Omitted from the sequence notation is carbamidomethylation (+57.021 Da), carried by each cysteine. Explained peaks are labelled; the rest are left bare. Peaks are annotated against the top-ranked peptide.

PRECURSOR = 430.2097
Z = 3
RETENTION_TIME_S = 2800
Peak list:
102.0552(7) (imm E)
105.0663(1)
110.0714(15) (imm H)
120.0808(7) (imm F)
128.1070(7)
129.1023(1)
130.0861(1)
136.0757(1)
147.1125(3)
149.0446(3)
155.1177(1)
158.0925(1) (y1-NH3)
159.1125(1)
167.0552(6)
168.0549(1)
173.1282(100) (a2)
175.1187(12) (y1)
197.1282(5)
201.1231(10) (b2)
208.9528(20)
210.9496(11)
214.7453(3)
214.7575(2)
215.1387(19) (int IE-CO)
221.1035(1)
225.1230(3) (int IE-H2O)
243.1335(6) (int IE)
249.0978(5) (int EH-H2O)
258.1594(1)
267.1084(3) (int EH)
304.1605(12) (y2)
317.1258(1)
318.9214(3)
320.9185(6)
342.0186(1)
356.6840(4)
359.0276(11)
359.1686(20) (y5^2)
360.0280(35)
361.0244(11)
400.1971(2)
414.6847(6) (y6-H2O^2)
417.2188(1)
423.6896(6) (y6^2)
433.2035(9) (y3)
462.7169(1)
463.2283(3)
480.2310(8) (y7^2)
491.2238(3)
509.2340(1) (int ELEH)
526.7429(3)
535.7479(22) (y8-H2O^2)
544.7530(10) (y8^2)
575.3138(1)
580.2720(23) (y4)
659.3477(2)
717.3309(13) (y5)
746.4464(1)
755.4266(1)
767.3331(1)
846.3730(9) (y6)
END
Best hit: SIELEHFEER
Match probability: 0.99
Competing matches: none
Monoisotopic mass: 1287.6095 Da; Precursor error: -1.8 ppm; Intensity explained: 67%; Bonds covered: 8 of 9; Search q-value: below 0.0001; Species: Mus musculus; Observed mass: 1287.607 Da; Order taken from the database: S1-I2

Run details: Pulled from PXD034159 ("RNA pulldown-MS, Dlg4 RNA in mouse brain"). This sample is of Mus musculus origin. Cleavage enzyme: trypsin. The mass spectrometer used for acquisition was Q Exactive HF.